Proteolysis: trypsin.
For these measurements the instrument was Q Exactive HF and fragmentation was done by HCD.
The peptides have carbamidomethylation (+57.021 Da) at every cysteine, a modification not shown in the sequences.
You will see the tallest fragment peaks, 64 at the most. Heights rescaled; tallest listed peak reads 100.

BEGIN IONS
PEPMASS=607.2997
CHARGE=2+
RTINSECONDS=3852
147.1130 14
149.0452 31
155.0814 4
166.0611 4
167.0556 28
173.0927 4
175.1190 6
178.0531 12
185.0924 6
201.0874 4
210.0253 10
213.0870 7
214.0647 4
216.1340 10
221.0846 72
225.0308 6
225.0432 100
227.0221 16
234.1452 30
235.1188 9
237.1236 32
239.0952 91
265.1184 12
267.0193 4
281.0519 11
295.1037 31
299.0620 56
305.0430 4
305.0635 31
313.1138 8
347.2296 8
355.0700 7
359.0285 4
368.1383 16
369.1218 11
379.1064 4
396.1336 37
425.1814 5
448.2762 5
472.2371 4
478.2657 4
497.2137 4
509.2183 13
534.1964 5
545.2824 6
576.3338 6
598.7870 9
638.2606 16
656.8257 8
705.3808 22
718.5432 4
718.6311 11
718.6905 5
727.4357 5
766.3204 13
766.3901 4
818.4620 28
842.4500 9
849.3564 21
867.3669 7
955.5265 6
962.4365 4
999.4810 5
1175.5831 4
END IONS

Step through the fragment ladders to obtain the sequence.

The precursor is at m/z 607.2997, its charge is 2+, and its neutral mass is 1212.585 Da.

y series, C-terminal end first, starting from the mass of water plus a proton (19.018):
y1 147.1130: +128.0952 = K
y2 234.1452: +87.0322 = S
y3 347.2296: +113.0844 = L/I
y4 448.2762: +101.0466 = T
y5 576.3338: +128.0576 = Q
y6 705.3808: +129.0470 = E
y7 818.4620: +113.0812 = L/I
y8 955.5265: +137.0645 = H
From the final y ion to the full peptide (MH+): 258.07 = possibly E + E

Reading from the N-terminal end, the b series starts at a proton (1.007):
b ion 396.1336: +395.1263 = an unassigned stretch
b ion 509.2183: +113.0847 = L/I
b ion 638.2606: +129.0423 = E
b ion 766.3204: +128.0598 = Q
b ion 867.3669: +101.0465 = T
From the last b ion up to MH+ less water: 328.21 = an unassigned stretch

Partial sequence: {258.07}HLEQTLSK. Any L could be I.

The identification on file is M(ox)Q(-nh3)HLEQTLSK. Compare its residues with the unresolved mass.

M(ox)Q(-nh3) accounts for the 258.07 gap (calc. 258.067).
Calculated mass 1212.581 Da; observed 1212.585 Da.

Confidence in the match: 90%
Annotated peaks:
ion	m/z
y1	147.1130
y2	234.1452
y3	347.2296
y4	448.2762
y5	576.3338
y6	705.3808
y7	818.4620
y8	955.5265
y8++	478.2657
b3	396.1336
b4	509.2183
b5	638.2606
b6	766.3204
b7	867.3669
y2-H2O	216.1340
b3-NH3	379.1064
b7-H2O	849.3564
b7-H2O++	425.1814
b8-H2O	962.4365
a3	368.1383
prec-NH3++	598.7870
LEQT internal	472.2371